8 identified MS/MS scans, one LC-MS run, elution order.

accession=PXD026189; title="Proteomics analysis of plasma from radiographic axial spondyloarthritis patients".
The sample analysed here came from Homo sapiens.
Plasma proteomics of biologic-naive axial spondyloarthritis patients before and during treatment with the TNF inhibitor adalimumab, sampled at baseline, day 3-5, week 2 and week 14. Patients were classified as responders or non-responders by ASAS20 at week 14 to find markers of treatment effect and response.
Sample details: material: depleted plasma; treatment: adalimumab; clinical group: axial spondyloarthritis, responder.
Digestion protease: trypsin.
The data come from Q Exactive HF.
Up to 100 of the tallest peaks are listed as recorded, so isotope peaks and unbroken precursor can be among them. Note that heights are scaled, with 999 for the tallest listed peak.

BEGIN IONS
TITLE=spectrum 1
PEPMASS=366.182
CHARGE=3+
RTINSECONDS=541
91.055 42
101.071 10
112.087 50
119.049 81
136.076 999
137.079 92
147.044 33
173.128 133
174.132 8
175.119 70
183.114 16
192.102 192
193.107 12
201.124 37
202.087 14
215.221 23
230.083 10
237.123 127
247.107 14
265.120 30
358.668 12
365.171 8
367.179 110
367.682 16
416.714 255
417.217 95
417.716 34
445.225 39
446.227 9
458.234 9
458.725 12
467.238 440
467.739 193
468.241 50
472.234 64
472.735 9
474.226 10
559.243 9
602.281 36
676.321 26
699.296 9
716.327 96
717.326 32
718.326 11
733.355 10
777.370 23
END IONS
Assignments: immonium Q (101.071), immonium R-NH3 (112.087), immonium Y (136.076), immonium Y isotope (137.079), internal-TV-CO (173.128), internal-TV-CO isotope (174.132), y1 (175.119), internal-TV-H2O (183.114), internal-TV (201.124), a2 (237.123), b2-H2O (247.107), b2 (265.120), y5-NH3^2 (358.668), y6^2 (416.714), y6^2 isotope (417.217), y6^2 2nd isotope (417.716), y7-H2O^2 (458.234), y7-NH3^2 (458.725), y7^2 (467.238), y7^2 isotope (467.739), y7^2 2nd isotope (468.241), y3-NH3 (474.226), internal-NQC[Carbamidomethyl]R (559.243), y4-NH3 (602.281), y5-NH3 (716.327), y5-NH3 isotope (717.326), y5-NH3 2nd isotope (718.326), y5 (733.355)
Possible peptides:
* YTVNQC[Carbamidomethyl]RR	0.90

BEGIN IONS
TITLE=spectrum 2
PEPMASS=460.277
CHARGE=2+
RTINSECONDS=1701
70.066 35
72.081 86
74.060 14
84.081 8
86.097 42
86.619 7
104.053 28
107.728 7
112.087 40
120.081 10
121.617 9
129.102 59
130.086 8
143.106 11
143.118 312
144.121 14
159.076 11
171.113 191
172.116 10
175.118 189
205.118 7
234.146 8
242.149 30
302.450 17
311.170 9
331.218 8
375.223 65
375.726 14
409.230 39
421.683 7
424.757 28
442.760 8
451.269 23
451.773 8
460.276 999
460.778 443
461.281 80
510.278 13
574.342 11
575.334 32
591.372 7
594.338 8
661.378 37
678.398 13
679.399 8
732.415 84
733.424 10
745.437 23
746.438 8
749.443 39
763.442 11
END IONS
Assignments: immonium V (72.081), immonium L/I (86.097), immonium R-NH3 (112.087), immonium F (120.081), a2 (143.118), a2 isotope (144.121), internal-AS (159.076), b2 (171.113), b2 isotope (172.116), y1 (175.118), b3 (242.149), b4-H2O (311.170), y2 (331.218), y6^2 (375.223), y6^2 isotope (375.726), y7^2 (424.757), precursor-H2O^2 (451.269), precursor-H2O^2 isotope (451.773), precursor^2 (460.276), precursor^2 isotope (460.778), precursor^2 2nd isotope (461.281), y4-NH3 (574.342), y4 (591.372), y5-NH3 (661.378), y5 (678.398), y5 isotope (679.399), y6-NH3 (732.415), y6-NH3 isotope (733.424), b7 (745.437), b7 isotope (746.438), y6 (749.443)
Possible peptides:
* AVASFLRR	0.99

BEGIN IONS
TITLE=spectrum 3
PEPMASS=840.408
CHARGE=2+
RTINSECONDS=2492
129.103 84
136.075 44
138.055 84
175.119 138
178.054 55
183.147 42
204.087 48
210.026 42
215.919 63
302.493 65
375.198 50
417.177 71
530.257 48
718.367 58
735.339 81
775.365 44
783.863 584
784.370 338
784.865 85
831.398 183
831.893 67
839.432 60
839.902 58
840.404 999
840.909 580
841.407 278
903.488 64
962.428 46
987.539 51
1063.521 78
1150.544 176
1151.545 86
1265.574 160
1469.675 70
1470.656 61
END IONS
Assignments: y1 (175.119), a2 (183.147), y3 (375.198), internal-PGFD (417.177), b5 (530.257), y6 (718.367), y13^2 (735.339), y14-NH3^2 (775.365), y14^2 (783.863), y14^2 isotope (784.370), y14^2 2nd isotope (784.865), precursor-H2O^2 (831.398), precursor-H2O^2 isotope (831.893), precursor^2 (840.404), precursor^2 isotope (840.909), precursor^2 2nd isotope (841.407), y8 (903.488), b9 (962.428), y9 (1063.521), y10 (1150.544), y10 isotope (1151.545), y11 (1265.574), y13 (1469.675)
Possible peptides:
* LPGFDSC[Carbamidomethyl]GKTEIAER	0.99

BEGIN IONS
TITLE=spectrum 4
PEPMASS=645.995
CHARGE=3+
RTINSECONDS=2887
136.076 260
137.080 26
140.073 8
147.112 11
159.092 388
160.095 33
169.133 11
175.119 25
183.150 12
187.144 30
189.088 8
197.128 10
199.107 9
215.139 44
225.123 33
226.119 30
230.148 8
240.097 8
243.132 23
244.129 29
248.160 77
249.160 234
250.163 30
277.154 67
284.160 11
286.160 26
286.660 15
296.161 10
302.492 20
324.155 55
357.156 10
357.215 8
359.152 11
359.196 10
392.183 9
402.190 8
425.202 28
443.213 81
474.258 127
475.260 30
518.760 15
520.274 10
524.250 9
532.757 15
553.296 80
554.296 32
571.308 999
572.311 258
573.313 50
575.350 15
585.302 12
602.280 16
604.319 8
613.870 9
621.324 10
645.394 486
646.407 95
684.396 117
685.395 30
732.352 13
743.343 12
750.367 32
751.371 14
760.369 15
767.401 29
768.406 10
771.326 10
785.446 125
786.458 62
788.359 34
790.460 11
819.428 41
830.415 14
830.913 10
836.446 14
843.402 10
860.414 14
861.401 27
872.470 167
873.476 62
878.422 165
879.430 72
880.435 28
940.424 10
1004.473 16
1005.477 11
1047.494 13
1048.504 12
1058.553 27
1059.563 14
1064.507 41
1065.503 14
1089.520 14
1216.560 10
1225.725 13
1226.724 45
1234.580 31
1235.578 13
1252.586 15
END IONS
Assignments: immonium Y (136.076), immonium Y isotope (137.080), y1 (147.112), immonium W (159.092), immonium W isotope (160.095), internal-TL-CO (187.144), internal-ST (189.088), internal-TL-H2O (197.128), internal-TL (215.139), y2-H2O (230.148), internal-DK (244.129), y2 (248.160), a2 (249.160), a2 isotope (250.163), b2 (277.154), y5^2 (286.160), y5^2 isotope (286.660), internal-PPE (324.155), internal-LDK (357.215), y3-H2O (359.196), b3 (392.183), internal-PPET (425.202), y4 (474.258), y4 isotope (475.260), b4 (520.274), b8-NH3^2 (524.250), b8^2 (532.757), y5-H2O (553.296), y5-H2O isotope (554.296), y5 (571.308), y5 isotope (572.311), y5 2nd isotope (573.313), y10-NH3^2 (585.302), b5 (621.324), y6 (684.396), y6 isotope (685.395), b6-H2O (732.352), b6 (750.367), b6 isotope (751.371), y7 (785.446), y14^2 (830.415), y14^2 isotope (830.913), b7-H2O (860.414), b7-NH3 (861.401), y8 (872.470), y8 isotope (873.476), b7 (878.422), b7 isotope (879.430), b7 2nd isotope (880.435), y9 (1058.553), y9 isotope (1059.563), b8 (1064.507), b8 isotope (1065.503), b10-H2O (1234.580), b10-H2O isotope (1235.578), b10 (1252.586)
Possible peptides:
* YLDKTEQWSTLPPETK	0.99

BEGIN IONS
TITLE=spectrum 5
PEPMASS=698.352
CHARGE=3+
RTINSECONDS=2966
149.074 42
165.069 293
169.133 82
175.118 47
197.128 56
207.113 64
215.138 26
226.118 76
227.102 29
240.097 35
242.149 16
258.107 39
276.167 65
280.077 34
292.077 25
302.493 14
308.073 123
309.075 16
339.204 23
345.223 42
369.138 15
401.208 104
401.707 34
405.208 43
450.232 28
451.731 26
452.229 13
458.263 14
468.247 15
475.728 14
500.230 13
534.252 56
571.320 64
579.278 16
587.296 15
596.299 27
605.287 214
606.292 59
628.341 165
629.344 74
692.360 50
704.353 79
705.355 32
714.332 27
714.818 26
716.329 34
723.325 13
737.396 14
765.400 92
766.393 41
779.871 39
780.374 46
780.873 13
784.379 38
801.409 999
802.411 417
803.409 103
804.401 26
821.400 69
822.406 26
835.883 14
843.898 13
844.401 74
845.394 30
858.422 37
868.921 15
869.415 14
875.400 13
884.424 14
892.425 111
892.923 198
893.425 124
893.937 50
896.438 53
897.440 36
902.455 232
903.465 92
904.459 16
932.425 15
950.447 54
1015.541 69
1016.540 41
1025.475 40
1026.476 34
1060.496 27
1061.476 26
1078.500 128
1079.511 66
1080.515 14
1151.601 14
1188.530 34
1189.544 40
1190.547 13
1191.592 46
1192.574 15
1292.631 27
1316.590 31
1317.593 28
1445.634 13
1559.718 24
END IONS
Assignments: internal-PV-CO (169.133), y1 (175.118), internal-PV (197.128), a2 (207.113), internal-LT (215.138), internal-EQ-H2O (240.097), internal-QL (242.149), internal-EQ (258.107), y2 (276.167), y7^2 (401.208), y7^2 isotope (401.707), y3 (405.208), b4 (450.232), y8^2 (451.731), y8^2 isotope (452.229), internal-KSEL (458.263), b8^2 (475.728), internal-LEEQ (500.230), y4 (534.252), b5 (579.278), b10-H2O^2 (587.296), b10^2 (596.299), y5 (605.287), y5 isotope (606.292), b6 (692.360), y6 (704.353), y6 isotope (705.355), y7-NH3 (784.379), y7 (801.409), y7 isotope (802.411), y7 2nd isotope (803.409), b7 (821.400), b7 isotope (822.406), y8 (902.455), y8 isotope (903.465), b8-H2O (932.425), b8 (950.447), y9 (1015.541), y9 isotope (1016.540), b9-H2O (1060.496), b9-NH3 (1061.476), b9 (1078.500), b9 isotope (1079.511), b9 2nd isotope (1080.515), b10 (1191.592), b11 (1292.631)
Possible peptides:
* AYKSELEEQLTPVAEETR	0.99

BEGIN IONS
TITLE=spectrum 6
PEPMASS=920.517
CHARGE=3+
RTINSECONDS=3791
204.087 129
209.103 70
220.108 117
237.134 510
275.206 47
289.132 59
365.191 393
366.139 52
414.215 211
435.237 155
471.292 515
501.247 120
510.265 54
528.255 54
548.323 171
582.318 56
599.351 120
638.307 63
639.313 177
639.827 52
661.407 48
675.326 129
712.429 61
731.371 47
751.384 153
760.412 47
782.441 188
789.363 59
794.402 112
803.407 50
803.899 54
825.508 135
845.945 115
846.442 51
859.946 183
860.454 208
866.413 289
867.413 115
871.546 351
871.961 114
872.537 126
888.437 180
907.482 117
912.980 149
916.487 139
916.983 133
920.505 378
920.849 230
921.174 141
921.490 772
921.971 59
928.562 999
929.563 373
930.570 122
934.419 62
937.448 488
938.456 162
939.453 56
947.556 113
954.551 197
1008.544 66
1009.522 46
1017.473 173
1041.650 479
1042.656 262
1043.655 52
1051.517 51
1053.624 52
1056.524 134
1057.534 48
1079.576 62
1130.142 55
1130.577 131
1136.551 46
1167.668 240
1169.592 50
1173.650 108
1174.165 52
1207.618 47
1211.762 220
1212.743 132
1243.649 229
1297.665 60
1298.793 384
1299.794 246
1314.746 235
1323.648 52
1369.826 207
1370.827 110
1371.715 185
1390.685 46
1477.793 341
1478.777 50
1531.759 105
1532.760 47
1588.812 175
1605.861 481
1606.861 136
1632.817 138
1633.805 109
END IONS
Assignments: y2 (275.206), internal-C[Carbamidomethyl]K (289.132), b3 (414.215), y3 (435.237), b4 (501.247), y4 (548.323), b5 (638.307), b11^2 (639.313), y5 (661.407), b13^2 (731.371), b6 (751.384), b15-H2O^2 (794.402), b15^2 (803.407), b16^2 (859.946), b16^2 isotope (860.454), b7 (866.413), b7 isotope (867.413), y7 (871.546), b17-H2O^2 (907.482), b17^2 (916.487), b17^2 isotope (916.983), y8 (928.562), y8 isotope (929.563), y8 2nd isotope (930.570), b8 (937.448), b8 isotope (938.456), b8 2nd isotope (939.453), y18^2 (947.556), y9 (1041.650), y9 isotope (1042.656), y9 2nd isotope (1043.655), y21^2 (1130.142), y22^2 (1173.650), y11 (1211.762), y12 (1298.793), y12 isotope (1299.794), y24-H2O^2 (1314.746), y13 (1369.826), y13 isotope (1370.827), b12 (1390.685), b14-NH3 (1531.759), b14-NH3 isotope (1532.760)
Possible peptides:
* IYHSHIDAPKDIASGLIGPLIIC[Carbamidomethyl]KK	0.99

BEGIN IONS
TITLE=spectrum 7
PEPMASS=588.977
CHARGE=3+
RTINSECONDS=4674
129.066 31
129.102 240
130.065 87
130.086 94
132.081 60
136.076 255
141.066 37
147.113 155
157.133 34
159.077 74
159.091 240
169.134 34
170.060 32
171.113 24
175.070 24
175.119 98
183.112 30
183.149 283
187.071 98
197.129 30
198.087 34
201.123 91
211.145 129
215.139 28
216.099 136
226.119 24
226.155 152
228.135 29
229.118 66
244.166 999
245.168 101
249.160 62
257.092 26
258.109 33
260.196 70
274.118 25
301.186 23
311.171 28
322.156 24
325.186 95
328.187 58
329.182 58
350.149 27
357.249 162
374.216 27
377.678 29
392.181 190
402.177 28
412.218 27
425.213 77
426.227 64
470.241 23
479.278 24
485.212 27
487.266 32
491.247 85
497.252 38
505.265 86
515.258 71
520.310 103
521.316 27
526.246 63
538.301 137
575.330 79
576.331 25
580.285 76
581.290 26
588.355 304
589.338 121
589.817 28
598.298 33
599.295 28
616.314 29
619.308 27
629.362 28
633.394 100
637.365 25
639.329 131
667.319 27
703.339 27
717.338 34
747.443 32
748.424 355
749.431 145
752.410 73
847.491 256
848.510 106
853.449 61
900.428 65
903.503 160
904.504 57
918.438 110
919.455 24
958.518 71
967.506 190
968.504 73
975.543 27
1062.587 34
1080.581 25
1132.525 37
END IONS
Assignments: internal-AG (129.066), y1-H2O (129.102), y1-NH3 (130.086), immonium Y (136.076), internal-SA-H2O (141.066), y1 (147.113), internal-SA (159.077), immonium W (159.091), internal-GL (171.113), internal-SS (175.070), internal-IP-CO (183.149), internal-LT-H2O (197.129), internal-SQ-H2O (198.087), internal-DL-CO (201.123), internal-IP (211.145), internal-LT (215.139), internal-SQ (216.099), y2-H2O (226.155), internal-QV (228.135), internal-DL (229.118), y2 (244.166), y2 isotope (245.168), b2 (274.118), internal-VDL (328.187), internal-SAGL (329.182), y3 (357.249), internal-DLY (392.181), b4 (402.177), y8-H2O^2 (479.278), a5 (487.266), internal-VDLY (491.247), b5-H2O (497.252), internal-DLYI (505.265), b5 (515.258), y4 (520.310), y4 isotope (521.316), b6-H2O (598.298), b6 (616.314), y5 (633.394), b7 (703.339), y6 (748.424), y6 isotope (749.431), y7 (847.491), b9-H2O (900.428), b9 (918.438), y8-NH3 (958.518), y8 (975.543), y9 (1062.587), b11 (1132.525)
Possible peptides:
* WSAGLTSSQVDLYIPK	0.99

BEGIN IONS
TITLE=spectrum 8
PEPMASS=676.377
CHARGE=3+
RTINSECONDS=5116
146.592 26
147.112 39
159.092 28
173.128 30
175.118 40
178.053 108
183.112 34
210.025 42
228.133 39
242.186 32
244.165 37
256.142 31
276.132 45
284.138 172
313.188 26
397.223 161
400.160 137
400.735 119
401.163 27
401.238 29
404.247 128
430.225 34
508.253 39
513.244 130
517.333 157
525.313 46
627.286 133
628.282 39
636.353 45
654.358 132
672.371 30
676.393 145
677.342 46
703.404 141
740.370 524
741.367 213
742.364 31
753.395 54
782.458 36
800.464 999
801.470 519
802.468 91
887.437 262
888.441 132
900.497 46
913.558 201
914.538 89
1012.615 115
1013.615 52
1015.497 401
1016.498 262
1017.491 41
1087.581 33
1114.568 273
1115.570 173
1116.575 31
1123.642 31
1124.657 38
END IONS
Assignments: y1 (147.112), immonium W (159.092), internal-IN (228.133), internal-LK (242.186), internal-PW-CO (256.142), internal-FQ (276.132), internal-PW (284.138), internal-LPW (397.223), b3 (400.160), y6^2 (400.735), b3 isotope (401.163), y6^2 isotope (401.238), y3 (404.247), b8^2 (508.253), b4 (513.244), y4 (517.333), internal-PWLK (525.313), b5 (627.286), internal-PWLKE (654.358), b6 (740.370), b6 isotope (741.367), y6-H2O (782.458), y6 (800.464), y6 isotope (801.470), y6 2nd isotope (802.468), b7 (887.437), b7 isotope (888.441), y8 (1012.615), y8 isotope (1013.615), b8 (1015.497), b8 isotope (1016.498), b9 (1114.568), b9 isotope (1115.570), b9 2nd isotope (1116.575), y9-NH3 (1123.642)
Possible peptides:
* DFHINLFQVLPWLKEK	0.99